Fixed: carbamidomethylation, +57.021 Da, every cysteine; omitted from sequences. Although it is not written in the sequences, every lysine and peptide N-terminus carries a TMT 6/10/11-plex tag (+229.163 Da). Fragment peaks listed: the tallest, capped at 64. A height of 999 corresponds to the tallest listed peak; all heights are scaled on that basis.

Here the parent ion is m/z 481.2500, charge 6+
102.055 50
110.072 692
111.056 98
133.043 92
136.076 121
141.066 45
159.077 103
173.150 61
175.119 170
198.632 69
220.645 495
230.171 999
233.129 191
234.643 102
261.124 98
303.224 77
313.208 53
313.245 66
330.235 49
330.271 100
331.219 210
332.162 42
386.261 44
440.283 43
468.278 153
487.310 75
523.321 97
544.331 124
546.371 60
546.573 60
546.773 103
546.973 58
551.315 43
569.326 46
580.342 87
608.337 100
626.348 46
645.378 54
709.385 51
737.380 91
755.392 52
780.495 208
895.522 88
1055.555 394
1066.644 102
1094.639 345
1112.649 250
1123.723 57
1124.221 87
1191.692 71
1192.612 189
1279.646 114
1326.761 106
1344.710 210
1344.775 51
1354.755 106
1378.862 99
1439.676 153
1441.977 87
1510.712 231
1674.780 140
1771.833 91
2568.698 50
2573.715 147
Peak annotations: immonium E = 102.055; immonium H = 110.072; immonium C(cam) = 133.043; immonium Y = 136.076; internal TG-H2O = 141.066; internal TG = 159.077; y1 = 175.119; intact tag = 230.171; internal PY-CO = 233.129; b2^2+ = 234.643; internal PY = 261.124; a1 = 303.224; b1 = 331.219; internal PYA = 332.162; a2 = 440.283; b2 = 468.278; internal EK = 487.310; internal GEK = 544.331; b3-H2O = 551.315; b3 = 569.326; b4-H2O = 608.337; b4 = 626.348; internal TGEK = 645.378; b5-H2O = 737.380; b5 = 755.392; y4 = 780.495; y5 = 895.522; y6 = 1055.555; b6-H2O = 1094.639; b6 = 1112.649; b7-H2O = 1191.692; y7 = 1192.612; y8 = 1279.646; b8-H2O = 1354.755; y9 = 1439.676; y10 = 1510.712
Leading candidate: THTGEKPYACSHCDKTFR 99%
Modified residues: only the fixed ones
Elemental formula: C116[13C]12H199N32[15N]3O36S2
Intensity explained: 68%
Bonds covered: 14 of 17
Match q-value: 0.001
From protein: Transcriptional repressor CTCF (CTCF, P49711)
Location: 516-533
Measured neutral mass: 2881.456 Da

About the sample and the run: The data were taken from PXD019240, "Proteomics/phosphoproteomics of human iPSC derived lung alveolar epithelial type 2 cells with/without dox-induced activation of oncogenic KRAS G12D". Organism(s): Homo sapiens. The sample: strain: iPSC line with NKX2-1 GFP and SFTPC tdTomato reporters; material: iPSC-derived alveolar epithelial type 2 cells; genotype: doxycycline-inducible KRAS G12D in AAVS1; extract: whole proteome; tmt mix: doxycycline vs vehicle. Peptides were generated by digestion with trypsin. What were the spectra measured on? Q Exactive HF-X. Where isotope peaks gave a fragment's charge, it was converted to its singly charged m/z.